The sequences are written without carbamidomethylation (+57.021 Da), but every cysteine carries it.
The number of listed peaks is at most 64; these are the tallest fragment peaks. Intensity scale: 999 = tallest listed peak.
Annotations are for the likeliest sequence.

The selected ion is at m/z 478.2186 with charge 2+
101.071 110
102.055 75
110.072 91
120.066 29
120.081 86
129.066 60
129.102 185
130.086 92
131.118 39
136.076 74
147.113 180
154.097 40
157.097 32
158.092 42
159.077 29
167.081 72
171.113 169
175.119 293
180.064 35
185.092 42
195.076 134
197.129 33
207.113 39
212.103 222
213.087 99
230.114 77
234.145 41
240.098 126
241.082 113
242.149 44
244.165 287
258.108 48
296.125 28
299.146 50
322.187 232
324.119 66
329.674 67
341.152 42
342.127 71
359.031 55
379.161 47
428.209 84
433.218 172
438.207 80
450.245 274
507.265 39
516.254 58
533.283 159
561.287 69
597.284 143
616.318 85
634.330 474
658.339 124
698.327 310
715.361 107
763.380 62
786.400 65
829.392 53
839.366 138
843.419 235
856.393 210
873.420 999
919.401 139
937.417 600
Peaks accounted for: 175.12 -> y1 +R, 322.19 -> y2 +F, 450.25 -> y3 +Q, 597.28 -> y4 +M(+15.99), 299.15 -> y4^2, 698.33 -> y5 +T, 258.11 -> b2 +QE, 158.09 -> y1-NH3, 433.22 -> y3-NH3, 533.28 -> y4-CH4SO, 634.33 -> y5-CH4SO, 240.10 -> b2-H2O, 241.08 -> b2-NH3, 342.13 -> b3-NH3, 101.07 -> a1, 230.11 -> a2, 102.06 -> immonium E, 120.08 -> immonium F
Match: QETM(+15.99)QFR [99%]
Formula: C39H62N12O14S; Monoisotopic mass: 954.4229 Da; Backbone bonds with an ion: 5 of 6; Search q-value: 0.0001; Taxon: Danio rerio; Observed mass: 954.423 Da; Order not shown by the fragments: Q1-E2

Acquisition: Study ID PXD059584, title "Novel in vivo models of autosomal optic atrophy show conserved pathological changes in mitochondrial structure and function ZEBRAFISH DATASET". Origin (species): Danio rerio. Conditions of this sample: material: larval heads. Cleaved with trypsin. Recorded on Q Exactive. Fragment peaks have been charge-reduced to 1+ wherever their charge could be determined.